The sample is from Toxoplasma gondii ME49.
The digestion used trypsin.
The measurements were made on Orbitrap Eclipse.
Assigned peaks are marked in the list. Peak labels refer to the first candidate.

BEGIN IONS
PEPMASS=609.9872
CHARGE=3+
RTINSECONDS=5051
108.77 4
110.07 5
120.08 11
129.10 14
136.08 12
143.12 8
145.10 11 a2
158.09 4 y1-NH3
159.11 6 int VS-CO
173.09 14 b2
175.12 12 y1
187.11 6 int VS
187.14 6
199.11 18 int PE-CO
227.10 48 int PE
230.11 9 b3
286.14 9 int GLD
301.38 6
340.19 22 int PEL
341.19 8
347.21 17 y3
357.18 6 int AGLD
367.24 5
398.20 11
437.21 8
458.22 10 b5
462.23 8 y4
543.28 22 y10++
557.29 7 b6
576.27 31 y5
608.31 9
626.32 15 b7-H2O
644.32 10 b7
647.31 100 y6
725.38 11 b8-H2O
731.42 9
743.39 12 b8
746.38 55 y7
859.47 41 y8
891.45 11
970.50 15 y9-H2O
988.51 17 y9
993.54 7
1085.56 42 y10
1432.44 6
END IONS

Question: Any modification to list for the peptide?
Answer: None to report.

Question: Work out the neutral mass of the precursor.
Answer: Computed: 1826.940 Da. Method: (m/z − 1.00728) × 3.

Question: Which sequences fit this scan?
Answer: TAGLDVSVPELVANDTAR
How sure: 0.99
Other candidates: none